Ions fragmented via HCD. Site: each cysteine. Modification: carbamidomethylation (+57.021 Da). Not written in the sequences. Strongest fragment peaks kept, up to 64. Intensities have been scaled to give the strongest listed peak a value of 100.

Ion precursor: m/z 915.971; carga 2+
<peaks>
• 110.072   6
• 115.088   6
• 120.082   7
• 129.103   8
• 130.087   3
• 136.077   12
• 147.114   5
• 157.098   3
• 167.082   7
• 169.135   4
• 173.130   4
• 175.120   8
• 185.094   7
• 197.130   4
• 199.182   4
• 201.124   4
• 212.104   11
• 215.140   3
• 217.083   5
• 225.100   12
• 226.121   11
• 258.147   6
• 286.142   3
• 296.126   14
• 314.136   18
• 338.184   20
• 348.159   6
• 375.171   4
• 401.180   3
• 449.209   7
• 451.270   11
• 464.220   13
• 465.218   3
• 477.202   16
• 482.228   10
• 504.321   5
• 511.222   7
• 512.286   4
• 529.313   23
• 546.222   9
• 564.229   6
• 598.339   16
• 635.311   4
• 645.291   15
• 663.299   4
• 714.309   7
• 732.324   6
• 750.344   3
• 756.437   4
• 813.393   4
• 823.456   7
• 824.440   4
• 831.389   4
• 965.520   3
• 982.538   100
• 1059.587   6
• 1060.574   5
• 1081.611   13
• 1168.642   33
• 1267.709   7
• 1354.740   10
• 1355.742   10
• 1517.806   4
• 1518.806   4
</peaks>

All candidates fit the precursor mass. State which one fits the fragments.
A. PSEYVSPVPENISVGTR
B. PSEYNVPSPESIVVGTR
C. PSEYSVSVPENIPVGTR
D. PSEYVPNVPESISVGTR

C - PSEYSVSVPENIPVGTR.

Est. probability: 0.99
Fragment matches:
136.077	Y immonium
157.098	a2
167.082	b2-H2O
169.135	int VP-CO
175.120	y1
185.094	b2
197.130	int VP
217.083	int SE
258.147	int VGT
286.142	a3
296.126	b3-H2O
314.136	b3
449.209	a4
477.202	b4
512.286	y5-NH3
529.313	y5
546.222	b5-H2O
564.229	b5
635.311	a6
645.291	b6-H2O
663.299	b6
732.324	b7-H2O
756.437	y7
831.389	b8-H2O
965.520	y9-NH3
982.538	y9
1081.611	y10
1168.642	y11
1267.709	y12
1354.740	y13
1355.742	y13 isotope
1517.806	y14
1518.806	y14 isotope